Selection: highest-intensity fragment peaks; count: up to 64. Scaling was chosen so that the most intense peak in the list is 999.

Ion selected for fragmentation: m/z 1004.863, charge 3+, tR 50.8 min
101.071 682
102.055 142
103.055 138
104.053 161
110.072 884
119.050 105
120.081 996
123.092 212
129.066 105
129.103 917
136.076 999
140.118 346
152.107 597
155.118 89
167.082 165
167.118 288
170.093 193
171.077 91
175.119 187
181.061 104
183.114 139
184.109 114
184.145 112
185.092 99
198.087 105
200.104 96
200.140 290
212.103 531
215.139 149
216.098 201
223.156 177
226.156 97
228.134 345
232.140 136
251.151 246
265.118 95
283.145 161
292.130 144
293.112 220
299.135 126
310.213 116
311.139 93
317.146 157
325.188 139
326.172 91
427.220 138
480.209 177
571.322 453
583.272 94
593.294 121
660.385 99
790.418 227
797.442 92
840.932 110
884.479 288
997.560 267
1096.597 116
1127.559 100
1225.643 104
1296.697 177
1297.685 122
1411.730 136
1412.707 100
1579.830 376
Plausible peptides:
- TSQYLLSTLK(+68.03)ETPADAEVISHQLMLR (confidence 0.99)
Modified residues: crotonylation on K10
Chemical formula: C133H218N34O43S
Bonds covered: 13 of 25
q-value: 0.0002
Species: Escherichia coli
Precursor neutral mass: 3011.567 Da
Stretches of unproven order: T1-Q3, L6-E11, P13-A14, A16-V18, Q22-L23, M24-L25
Explained peaks: 136.076 imm. Y; 110.072 imm. H; 101.071 imm. Q; 1579.830 y14; 884.479 y7; 997.560 y8; 790.418 y14²⁺; 175.119 y1; 480.209 b4; 1296.697 y11; 104.053 imm. M; 317.146 b3; 102.055 imm. E; 427.220 internal K(+68.03)ET; 1411.730 y12; 299.135 b3-H2O; 1297.685 b23²⁺; 593.294 b5; 840.932 y15²⁺; 660.385 y5; 583.272 internal PADAEV; 797.442 y6; 171.077 b2-H2O

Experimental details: The biological material was derived from Escherichia coli. Experimental condition: material: whole-cell protein; genotype: wild type; extract: crotonyl-lysine peptide enrichment. The proteins had been digested by trypsin. Fragmentation: HCD; instrument: Q Exactive.